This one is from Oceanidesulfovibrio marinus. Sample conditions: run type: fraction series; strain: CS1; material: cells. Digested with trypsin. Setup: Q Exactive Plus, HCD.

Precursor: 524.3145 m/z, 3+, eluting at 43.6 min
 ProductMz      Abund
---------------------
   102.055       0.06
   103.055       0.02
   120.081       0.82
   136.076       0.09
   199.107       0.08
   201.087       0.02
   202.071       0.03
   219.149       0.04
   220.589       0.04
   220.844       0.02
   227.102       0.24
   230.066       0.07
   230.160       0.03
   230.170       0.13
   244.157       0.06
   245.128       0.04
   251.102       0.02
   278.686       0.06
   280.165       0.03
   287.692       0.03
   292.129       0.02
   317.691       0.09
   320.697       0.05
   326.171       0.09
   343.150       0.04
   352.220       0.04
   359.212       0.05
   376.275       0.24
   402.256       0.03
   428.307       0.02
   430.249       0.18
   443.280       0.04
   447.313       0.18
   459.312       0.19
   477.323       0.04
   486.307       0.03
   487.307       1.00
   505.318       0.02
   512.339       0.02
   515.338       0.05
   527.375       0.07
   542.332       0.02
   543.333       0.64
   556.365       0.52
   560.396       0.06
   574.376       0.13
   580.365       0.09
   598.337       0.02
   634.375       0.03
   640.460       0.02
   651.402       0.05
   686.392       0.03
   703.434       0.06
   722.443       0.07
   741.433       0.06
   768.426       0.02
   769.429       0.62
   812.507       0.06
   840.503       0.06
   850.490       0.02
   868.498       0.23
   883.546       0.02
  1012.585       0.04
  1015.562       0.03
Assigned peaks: nothing assigned
First choice: not identified
Neutral mass: 1569.922 Da